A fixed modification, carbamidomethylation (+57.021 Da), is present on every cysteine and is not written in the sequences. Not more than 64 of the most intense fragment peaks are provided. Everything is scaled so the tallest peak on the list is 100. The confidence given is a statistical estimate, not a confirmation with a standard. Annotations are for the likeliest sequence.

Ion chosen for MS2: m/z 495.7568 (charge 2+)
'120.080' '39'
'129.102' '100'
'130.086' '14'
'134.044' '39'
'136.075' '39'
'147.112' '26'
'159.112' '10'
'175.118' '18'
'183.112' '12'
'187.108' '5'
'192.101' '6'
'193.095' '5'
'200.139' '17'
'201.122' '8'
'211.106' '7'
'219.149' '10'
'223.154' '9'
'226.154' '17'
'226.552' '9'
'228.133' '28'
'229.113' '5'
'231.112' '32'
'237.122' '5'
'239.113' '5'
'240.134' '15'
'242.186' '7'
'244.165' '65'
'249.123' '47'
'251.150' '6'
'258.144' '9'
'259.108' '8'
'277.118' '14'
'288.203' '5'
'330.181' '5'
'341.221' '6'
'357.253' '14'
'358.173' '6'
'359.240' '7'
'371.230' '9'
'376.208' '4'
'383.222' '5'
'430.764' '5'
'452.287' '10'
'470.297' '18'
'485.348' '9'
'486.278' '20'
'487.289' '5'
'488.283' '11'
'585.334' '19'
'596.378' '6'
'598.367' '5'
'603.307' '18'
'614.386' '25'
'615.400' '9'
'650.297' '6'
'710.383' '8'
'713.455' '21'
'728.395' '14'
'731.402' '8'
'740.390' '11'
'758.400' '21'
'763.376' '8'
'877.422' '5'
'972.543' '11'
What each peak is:
134.044 → y(1)
650.297 → y(6)
763.376 → y(7)
877.422 → y(8)
228.133 → b(2)
341.221 → b(3)
758.400 → b(7)
211.106 → b(2)-17
452.287 → b(4)-17
226.154 → b(4)-18^2
740.390 → b(7)-18
200.139 → a(2)
Likeliest peptide: INLKSDSVD (confidence 0.50); alternatively LNLKSDSVD (confidence 0.50)
Observed mass: 989.499 Da

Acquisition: The sample originates from Fervidobacterium pennivorans DSM 9078. Experimental condition: strain: DSM 9078; genome: CP003260. Protease for the digest: trypsin. Spectrometer: Orbitrap Exploris 480.